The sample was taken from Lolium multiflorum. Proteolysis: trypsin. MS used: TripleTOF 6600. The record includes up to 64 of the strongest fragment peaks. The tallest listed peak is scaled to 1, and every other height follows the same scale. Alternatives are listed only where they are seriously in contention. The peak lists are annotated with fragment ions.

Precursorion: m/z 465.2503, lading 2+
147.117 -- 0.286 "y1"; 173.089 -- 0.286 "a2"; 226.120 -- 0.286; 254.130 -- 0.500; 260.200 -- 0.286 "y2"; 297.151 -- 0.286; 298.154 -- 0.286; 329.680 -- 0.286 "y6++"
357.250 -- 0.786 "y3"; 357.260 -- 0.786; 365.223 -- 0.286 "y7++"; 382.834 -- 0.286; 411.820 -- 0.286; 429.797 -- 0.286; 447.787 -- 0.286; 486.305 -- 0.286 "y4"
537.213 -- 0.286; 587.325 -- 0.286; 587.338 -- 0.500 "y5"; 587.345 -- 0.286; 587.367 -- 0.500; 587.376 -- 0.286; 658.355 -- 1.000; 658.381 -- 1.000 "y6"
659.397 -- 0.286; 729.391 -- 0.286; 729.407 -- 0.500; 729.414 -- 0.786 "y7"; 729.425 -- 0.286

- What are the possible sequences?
  EAAATEPLK
ID confidence: confident, 99%

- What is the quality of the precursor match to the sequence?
  Calc. m/z 465.2506, error -0.6 ppm.

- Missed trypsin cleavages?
  No, none.

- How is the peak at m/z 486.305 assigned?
  The peak at m/z 486.305 is assigned to y4, which represents the last 4 residues (EPLK), charge 1+.